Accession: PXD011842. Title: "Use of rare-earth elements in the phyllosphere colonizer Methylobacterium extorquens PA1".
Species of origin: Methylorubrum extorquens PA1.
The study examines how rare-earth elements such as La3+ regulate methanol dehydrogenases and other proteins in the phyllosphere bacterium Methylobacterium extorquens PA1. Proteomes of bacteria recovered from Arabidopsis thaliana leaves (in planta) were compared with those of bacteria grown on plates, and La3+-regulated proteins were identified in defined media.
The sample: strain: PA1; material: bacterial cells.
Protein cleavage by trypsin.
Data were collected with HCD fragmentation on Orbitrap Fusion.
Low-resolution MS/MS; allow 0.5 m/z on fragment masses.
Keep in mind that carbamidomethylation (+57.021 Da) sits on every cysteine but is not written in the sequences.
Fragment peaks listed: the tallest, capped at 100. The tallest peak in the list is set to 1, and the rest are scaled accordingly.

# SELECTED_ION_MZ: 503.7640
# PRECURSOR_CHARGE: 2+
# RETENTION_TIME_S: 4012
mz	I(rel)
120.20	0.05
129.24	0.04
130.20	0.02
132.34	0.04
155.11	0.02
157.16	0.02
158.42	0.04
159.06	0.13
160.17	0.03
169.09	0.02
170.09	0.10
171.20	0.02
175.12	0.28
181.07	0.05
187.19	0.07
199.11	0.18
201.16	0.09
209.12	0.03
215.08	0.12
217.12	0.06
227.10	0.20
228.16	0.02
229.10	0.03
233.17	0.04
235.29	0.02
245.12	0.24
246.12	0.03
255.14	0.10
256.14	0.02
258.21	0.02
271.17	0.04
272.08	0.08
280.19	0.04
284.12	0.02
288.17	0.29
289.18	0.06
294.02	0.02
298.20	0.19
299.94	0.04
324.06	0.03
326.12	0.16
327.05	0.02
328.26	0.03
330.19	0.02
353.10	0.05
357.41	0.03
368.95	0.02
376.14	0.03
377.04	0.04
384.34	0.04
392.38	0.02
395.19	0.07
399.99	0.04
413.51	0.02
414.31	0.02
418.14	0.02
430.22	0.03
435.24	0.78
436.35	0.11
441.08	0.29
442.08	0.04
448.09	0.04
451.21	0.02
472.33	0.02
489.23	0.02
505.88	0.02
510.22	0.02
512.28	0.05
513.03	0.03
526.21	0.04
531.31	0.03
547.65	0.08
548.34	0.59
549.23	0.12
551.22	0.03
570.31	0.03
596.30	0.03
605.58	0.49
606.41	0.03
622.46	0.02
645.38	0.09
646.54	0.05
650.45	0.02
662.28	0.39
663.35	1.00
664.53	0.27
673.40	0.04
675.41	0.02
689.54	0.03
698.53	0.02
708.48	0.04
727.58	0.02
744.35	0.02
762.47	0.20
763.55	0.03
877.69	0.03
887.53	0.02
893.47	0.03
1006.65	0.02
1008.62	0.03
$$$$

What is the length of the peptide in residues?
8 residues long.

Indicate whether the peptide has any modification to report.
No modification to report.

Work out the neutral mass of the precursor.
1005.513 Da, obtained as 2 × (m/z − 1.00728).

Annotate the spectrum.
175.12 is y1, 288.17 is y2, 435.24 is y3, 548.34 is y4, 663.35 is y5, 762.47 is y6, 245.12 is b2, 271.17 is y2-17, 531.31 is y4-17, 645.38 is y5-18, 227.10 is b2-18, 326.12 is b3-18, 441.08 is b4-18, 217.12 is a2, 120.20 is imm. F, 436.35 is y3 M+1, 442.08 is b4-18 M+1, 549.23 is y4 M+1, 664.53 is y5 M+1, 763.55 is y6 M+1

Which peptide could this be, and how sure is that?
EDVDLFLR (prob. 99%)

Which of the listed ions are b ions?
b2.

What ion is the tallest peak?
The signal at m/z 663.35 corresponds to y5, namely the last 5 residues (DLFLR), charge 1+.